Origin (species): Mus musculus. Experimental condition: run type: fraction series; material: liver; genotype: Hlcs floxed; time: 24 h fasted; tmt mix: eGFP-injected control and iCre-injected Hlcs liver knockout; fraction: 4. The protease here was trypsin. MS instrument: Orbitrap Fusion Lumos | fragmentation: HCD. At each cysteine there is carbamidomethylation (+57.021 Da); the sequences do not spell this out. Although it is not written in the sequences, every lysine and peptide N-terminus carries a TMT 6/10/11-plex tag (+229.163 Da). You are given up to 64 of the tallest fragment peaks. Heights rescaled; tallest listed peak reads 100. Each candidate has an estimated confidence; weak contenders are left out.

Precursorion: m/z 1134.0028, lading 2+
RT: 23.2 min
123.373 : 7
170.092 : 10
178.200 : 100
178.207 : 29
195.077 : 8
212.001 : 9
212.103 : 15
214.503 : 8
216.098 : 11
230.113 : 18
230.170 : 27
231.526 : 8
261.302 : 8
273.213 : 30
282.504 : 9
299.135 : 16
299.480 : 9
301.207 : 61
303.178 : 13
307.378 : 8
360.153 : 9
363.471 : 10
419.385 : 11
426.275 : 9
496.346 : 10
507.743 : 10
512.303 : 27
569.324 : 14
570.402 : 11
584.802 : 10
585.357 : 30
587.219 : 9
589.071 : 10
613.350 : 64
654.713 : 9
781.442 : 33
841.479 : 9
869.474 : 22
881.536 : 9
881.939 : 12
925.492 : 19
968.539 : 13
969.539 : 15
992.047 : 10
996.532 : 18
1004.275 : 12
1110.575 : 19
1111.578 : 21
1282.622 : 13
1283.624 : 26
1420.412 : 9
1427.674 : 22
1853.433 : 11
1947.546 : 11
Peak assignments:
| m/z | ion |
|---|---|
| 301.21 | b1+ +A |
| 512.30 | b3+ +PN |
| 613.35 | b4+ +T |
| 781.44 | b6+ +PA |
| 925.49 | b8+ +SG |
| 996.53 | b9+ +A |
| 1110.58 | b10+ +N |
| 1282.62 | b12+ +GD |
| 360.15 | y4-H2O+ |
| 273.21 | a1+ |
| 585.36 | a4+ |
| 968.54 | a9+ |
| 216.10 | int(ASG) |
| 230.17 | tag ion |
| 969.54 | a9+ isotope |
| 1111.58 | b10+ isotope |
First choice: APNTPASGANGDGSM[+15.9949]SQTQSGS
Match probability: 0.85
PTMs: oxidation on M15
Chemical formula: C85[13C]4H144N27[15N]O39S
Calculated monoisotopic mass: 2265.9971 Da
Mass error: -2.7 ppm
Taxon: Achromobacter lyticus
Observed mass: 2265.991 Da
Peptide ends: one end was not made by the enzyme